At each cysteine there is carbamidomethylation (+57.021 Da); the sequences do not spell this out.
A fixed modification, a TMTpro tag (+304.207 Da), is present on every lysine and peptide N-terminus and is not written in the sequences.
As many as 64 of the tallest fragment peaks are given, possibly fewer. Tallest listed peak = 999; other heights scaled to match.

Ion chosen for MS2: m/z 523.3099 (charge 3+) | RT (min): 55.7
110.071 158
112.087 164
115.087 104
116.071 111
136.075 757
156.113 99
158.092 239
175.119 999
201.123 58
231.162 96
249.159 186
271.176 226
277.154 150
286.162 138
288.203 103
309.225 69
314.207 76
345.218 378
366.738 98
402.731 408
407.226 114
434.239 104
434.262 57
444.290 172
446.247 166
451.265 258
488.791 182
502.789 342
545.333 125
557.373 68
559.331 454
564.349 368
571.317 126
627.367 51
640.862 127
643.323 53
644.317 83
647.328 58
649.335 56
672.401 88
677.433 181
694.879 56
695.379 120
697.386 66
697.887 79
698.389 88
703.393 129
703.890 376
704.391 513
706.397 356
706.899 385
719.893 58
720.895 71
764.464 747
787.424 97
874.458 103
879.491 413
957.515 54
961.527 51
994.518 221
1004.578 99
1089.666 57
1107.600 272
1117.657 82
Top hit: RLDDSLLYLR
Estimated probability: 99%
Modified residues: only the fixed ones | Chemical formula: C64[13C]7H119N17[15N]2O20 | Monoisotopic mass: 1566.9054 Da | Matched intensity: 65% | Cleavages seen: 9 of 9 | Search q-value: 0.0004 | Protein match: Large ribosomal subunit protein bL19m (MRPL19, P49406) | Protein positions: 182-191 | Organism: Homo sapiens | Residues whose order the peaks leave open: none
Peak assignments:
175.119 → y1+
288.203 → y2+
451.265 → y3+
564.349 → y4+
677.433 → y5+
764.464 → y6+
879.491 → y7+
994.518 → y8+
1107.600 → y9+
231.162 → b1++
345.218 → b3++
402.731 → b4++
446.247 → b5++
1004.578 → b6+
502.789 → b6++
1117.657 → b7+
559.331 → b7++
640.862 → b8++
158.092 → y1-NH3+
271.176 → y2-NH3+
434.239 → y3-NH3+
557.373 → b2-NH3+
672.401 → b3-NH3+
787.424 → b4-NH3+
874.458 → b5-NH3+
201.123 → SL internal
249.159 → LY-CO internal
277.154 → LY internal
314.207 → SLL internal
112.087 → immonium R-NH3
136.075 → immonium Y

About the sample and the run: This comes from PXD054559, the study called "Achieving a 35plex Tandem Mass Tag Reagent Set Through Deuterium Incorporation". Biological source: Homo sapiens. Sample conditions: material: cells. For digestion, trypsin was used. Fragmented using HCD.